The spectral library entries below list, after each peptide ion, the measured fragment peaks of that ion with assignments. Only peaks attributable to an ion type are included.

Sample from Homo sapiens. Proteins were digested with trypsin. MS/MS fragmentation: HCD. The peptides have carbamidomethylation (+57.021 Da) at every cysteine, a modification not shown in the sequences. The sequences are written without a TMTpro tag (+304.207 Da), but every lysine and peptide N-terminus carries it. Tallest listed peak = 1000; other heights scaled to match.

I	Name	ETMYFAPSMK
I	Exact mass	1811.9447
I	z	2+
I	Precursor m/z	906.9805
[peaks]
120.081 40 = immonium F
136.075 47 = immonium Y
305.216 132 = cleaved tag
396.157 27 = int TMY
406.264 86 = a1
434.259 318 = b1
451.322 252 = y1
507.311 43 = a2
517.297 26 = b2-H2O
535.307 265 = b2
582.363 136 = y2
638.352 121 = a3
648.337 53 = b3-H2O
666.347 403 = b3
669.394 82 = y3
681.352 16 = y9-H2O^2
748.437 45 = y4-H2O
766.446 1000 = y4
801.415 181 = a4
811.399 17 = b4-H2O
829.410 529 = b4
837.484 300 = y5
948.482 147 = a5
958.464 18 = b5-H2O
976.478 508 = b5
984.551 111 = y6
1019.519 46 = a6
1047.514 438 = b6
1147.616 69 = y7
1231.602 35 = b8
1278.660 30 = y8
1379.705 33 = y9
$$$$
Estimated probability: 99%

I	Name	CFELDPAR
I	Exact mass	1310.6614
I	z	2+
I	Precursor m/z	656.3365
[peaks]
112.087 14 = immonium R-NH3
120.081 11 = immonium F
141.102 25 = int PA-CO
158.092 28 = y1-NH3
169.097 42 = int PA
175.119 288 = y1
229.129 31 = y2-NH3
246.156 12 = y2
305.215 14 = cleaved tag
325.198 46 = y3-H2O
326.182 99 = y3-NH3
343.208 1000 = y3
437.250 14 = a1
441.208 19 = y4-NH3
465.246 56 = b1
571.318 26 = y5
584.318 12 = a2
612.314 35 = b2
713.360 24 = a3
741.356 85 = b3
847.427 16 = y7
854.439 25 = b4
969.466 198 = b5
$$$$
Estimated probability: 99%

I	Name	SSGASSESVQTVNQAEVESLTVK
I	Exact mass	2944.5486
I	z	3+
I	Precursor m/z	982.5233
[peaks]
173.128 51 = int TV-CO
201.123 69 = int TV
212.103 172 = int QT-H2O
229.118 49 = int EV
230.113 56 = int QT
243.108 202 = int NQ
305.216 70 = cleaved tag
314.146 110 = int NQA
392.248 81 = b1
443.187 105 = int NQAE
451.321 1000 = y1
536.301 72 = b3
550.389 425 = y2
607.338 219 = b4
651.436 635 = y3
676.356 55 = b5-H2O
694.369 226 = b5
763.389 63 = b6-H2O
764.521 172 = y4
781.399 122 = b6
851.551 294 = y5
910.443 322 = b7
962.581 64 = y6-H2O
979.465 280 = b8-H2O
980.596 251 = y6
997.475 402 = b8
1068.550 84 = a9
1078.533 197 = b9-H2O
1079.666 111 = y7
1096.543 459 = b9
1208.709 84 = y8
1224.602 266 = b10
1279.744 71 = y9
1307.636 111 = b11-H2O
1325.650 126 = b11
1406.705 93 = b12-H2O
1407.697 100 = b12-NH3
1424.719 108 = b12
1538.765 47 = b13
$$$$
Estimated probability: 99%